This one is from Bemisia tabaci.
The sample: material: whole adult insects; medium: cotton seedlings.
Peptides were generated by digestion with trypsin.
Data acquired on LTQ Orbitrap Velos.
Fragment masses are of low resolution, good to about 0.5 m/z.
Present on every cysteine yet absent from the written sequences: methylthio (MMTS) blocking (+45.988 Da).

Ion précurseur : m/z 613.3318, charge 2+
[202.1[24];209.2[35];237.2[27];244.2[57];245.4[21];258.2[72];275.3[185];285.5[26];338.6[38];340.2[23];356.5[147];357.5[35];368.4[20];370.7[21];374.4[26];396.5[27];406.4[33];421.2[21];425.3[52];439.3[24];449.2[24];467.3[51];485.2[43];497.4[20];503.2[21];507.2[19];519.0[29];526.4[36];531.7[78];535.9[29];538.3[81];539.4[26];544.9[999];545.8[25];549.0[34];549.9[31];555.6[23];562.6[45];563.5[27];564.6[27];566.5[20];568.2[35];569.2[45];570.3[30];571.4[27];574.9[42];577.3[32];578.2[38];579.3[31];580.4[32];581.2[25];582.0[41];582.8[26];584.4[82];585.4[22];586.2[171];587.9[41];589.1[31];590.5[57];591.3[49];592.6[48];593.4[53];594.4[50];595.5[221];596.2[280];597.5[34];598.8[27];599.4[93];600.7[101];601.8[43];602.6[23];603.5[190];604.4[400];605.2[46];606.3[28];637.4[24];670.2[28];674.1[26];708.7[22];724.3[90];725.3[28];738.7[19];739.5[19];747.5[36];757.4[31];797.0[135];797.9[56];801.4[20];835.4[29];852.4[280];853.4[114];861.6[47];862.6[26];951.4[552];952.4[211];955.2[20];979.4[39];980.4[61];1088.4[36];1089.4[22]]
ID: HHVQSVLYSR - highly likely, 90%
Mods: none | Precursor error: +10.3 ppm | Taxon: Bemisia tabaci | Measured neutral mass: 1224.649 Da | Order not fixed by the main ion series: Y8-R10
Explained peaks:
275.3,b2
485.2,b4-NH3
538.3,y4
539.4,y4 isotope
544.9,y9^2+
589.1,b5
604.4,precursor-H2O^2+
637.4,y5
670.2,b6-H2O
724.3,y6
725.3,y6 isotope
801.4,b7
852.4,y7
853.4,y7 isotope
951.4,y8
952.4,y8 isotope